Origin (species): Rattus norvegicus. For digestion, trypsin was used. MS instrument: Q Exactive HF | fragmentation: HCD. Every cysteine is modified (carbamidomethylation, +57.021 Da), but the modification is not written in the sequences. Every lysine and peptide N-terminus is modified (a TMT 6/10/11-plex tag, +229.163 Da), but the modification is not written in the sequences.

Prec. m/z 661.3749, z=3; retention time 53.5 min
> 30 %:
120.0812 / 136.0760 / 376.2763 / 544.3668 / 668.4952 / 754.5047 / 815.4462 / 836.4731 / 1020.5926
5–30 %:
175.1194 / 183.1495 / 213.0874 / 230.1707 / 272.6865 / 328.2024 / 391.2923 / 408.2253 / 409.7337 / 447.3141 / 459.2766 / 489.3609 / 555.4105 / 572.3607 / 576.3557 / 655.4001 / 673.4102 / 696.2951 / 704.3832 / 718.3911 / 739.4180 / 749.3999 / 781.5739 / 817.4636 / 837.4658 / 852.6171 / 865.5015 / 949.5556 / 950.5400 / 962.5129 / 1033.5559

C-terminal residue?
The residue is arginine (R).

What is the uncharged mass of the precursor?
That works out to 1981.103 Da: (m/z − 1.00728) × 3.

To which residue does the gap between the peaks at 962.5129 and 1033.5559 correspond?
A residue mass of 71.0371, that of alanine (A), matches the observed gap of 71.0430.

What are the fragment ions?
120.0812 is imm(F); 136.0760 is imm(Y); 175.1194 is y1; 230.1707 is tag ion; 408.2253 is y7++; 459.2766 is b2; 544.3668 is a3; 572.3607 is b3; 655.4001 is b4-H2O; 673.4102 is b4; 718.3911 is y6; 815.4462 is y7; 836.4731 is b5; 949.5556 is b6; 962.5129 is y8; 1020.5926 is b7; 1033.5559 is y9

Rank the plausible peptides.
TQITYLAFPGEMLLR
Estimated probability: 0.99
Alternatives: nothing close